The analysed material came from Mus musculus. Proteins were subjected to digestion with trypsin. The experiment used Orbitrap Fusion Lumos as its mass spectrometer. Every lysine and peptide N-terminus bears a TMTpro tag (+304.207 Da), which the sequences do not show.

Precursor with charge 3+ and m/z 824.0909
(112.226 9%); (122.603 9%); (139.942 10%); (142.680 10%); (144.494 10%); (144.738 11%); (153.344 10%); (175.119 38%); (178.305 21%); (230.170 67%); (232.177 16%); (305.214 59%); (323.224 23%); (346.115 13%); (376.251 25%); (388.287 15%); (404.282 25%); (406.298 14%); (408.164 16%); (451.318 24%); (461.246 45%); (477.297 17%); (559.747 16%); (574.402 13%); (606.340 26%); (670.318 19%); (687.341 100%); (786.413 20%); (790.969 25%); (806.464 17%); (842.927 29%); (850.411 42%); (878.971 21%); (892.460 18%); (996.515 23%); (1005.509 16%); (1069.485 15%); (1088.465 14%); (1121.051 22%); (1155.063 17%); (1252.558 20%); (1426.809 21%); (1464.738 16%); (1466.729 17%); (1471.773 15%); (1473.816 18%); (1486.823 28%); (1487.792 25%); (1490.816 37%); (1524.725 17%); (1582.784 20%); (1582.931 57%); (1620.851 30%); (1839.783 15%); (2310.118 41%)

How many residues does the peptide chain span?
17 residues in total.

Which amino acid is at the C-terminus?
Arginine [R].

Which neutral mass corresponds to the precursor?
By the relation M = (m/z − 1.00728) × 3, M is 2469.251 Da.

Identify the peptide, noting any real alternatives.
ATEEDGSEQ[+0.9840]KVPEATNR 0.95

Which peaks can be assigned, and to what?
y1 at 175.119; tag ion at 305.214; b1 at 376.251; y4 at 461.246; b2 at 477.297; b3 at 606.340; y6-NH3 at 670.318; y6 at 687.341; y7 at 786.413; b10 2+ at 842.927; b5 at 850.411; b11 2+ at 892.460; b13 2+ at 1005.509; b9 at 1252.558; y12 at 1620.851

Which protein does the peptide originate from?
Antithrombin-III (Serpinc1, P32261), residues 63 to 79.

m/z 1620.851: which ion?
m/z: 1620.851 | Ion: y12 | Description: the last 12 residues (GSEQKVPEATNR), charge 1+

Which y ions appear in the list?
y1, y4, y6, y7 and y12.

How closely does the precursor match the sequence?
The mass error is +1.2 ppm, as the calculated m/z is 824.0900.